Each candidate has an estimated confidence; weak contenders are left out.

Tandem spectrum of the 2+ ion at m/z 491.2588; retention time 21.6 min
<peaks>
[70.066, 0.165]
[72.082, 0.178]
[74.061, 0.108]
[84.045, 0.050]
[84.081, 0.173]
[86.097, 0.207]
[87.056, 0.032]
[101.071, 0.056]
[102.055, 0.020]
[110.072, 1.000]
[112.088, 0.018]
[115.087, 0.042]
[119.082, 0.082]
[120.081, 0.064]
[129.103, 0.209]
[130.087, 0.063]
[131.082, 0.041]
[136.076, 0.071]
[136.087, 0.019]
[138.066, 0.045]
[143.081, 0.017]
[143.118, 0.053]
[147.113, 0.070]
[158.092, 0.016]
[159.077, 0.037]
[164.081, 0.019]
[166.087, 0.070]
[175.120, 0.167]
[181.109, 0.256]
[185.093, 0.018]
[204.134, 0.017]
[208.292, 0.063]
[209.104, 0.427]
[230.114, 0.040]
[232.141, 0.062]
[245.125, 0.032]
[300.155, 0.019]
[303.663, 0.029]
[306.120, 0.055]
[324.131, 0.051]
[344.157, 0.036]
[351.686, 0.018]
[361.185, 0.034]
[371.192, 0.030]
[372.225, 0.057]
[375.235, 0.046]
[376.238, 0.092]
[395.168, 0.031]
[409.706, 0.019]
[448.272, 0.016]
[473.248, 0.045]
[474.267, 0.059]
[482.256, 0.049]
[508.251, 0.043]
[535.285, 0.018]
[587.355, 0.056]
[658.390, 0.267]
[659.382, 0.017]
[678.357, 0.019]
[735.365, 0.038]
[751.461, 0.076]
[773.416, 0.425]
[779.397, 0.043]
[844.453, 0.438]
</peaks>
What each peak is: [(175.120, "y1 +R"), (361.185, "y2 +E(cam)"), (474.267, "y3 +I"), (587.355, "y4 +L"), (658.390, "y5 +A"), (773.416, "y6 +D"), (844.453, "y7 +A"), (209.104, "b2 +HA"), (324.131, "b3 +D"), (395.168, "b4 +A"), (508.251, "b5 +L"), (158.092, "y1-NH3"), (344.157, "y2-NH3"), (306.120, "b3-H2O"), (181.109, "a2"), (482.256, "precursor-H2O++"), (300.155, "internal-IE(cam)"), (371.192, "internal-ADAL"), (86.097, "immonium L/I"), (110.072, "immonium H"), (112.088, "immonium R-NH3")]
Rank 1: HADALIE(cam)R
Certainty: 75%

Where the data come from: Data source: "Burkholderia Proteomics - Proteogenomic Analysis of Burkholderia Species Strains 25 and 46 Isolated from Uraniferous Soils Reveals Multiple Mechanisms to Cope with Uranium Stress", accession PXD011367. Biological source: Burkholderia sp. H5.7(2011). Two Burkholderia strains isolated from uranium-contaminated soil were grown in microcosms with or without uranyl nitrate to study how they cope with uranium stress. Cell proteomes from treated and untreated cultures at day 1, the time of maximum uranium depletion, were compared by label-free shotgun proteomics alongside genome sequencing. Digest: trypsin. For these measurements the instrument was Q Exactive.